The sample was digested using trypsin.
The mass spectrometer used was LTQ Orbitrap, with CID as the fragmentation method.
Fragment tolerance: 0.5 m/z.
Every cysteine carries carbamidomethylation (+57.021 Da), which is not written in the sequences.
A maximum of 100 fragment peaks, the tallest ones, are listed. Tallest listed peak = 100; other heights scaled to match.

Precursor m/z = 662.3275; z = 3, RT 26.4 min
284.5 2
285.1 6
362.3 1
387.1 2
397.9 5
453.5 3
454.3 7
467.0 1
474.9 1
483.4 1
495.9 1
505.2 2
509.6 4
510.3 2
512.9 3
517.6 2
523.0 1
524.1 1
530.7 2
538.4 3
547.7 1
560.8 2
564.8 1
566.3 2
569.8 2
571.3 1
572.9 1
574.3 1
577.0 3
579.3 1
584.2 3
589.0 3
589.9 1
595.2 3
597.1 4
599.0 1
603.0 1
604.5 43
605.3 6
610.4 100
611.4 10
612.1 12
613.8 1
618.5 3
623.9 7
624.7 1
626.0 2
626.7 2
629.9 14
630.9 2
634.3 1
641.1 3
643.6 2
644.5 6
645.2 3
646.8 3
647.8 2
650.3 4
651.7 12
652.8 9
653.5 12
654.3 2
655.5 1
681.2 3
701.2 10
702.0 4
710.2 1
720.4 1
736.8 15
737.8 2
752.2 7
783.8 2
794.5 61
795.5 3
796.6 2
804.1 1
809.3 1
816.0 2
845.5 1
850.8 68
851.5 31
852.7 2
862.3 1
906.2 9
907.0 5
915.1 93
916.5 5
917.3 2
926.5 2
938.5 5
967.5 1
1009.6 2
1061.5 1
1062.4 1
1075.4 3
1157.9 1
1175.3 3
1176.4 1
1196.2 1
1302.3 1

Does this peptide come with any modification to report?
Yes, it bears oxidation on M12.

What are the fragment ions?
285.1 -> b3, 538.4 -> y10^2+, 584.2 -> b6, 604.5 -> y17-H2O^3+, 610.4 -> y17^3+, 651.7 -> y12^2+, 701.2 -> y13^2+, 736.8 -> y14^2+, 794.5 -> y15^2+, 850.8 -> y16^2+, 906.2 -> y17-H2O^2+, 915.1 -> y17^2+, 1075.4 -> y10

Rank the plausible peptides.
#1 GVQIDAVNIGSM[+15.9949]SYSDGKK: 99%

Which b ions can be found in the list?
b3 and b6.

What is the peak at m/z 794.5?
m/z 794.5 is y15^2+: the last 15 residues (DAVNIGSMSYSDGKK), charge 2+.

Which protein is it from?
PTS system mannose-specific IIB component (C8U37_10885, A0A2T5IL17), residues 98 to 116.

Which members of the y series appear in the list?
y10, y12, y13, y14, y15, y16 and y17.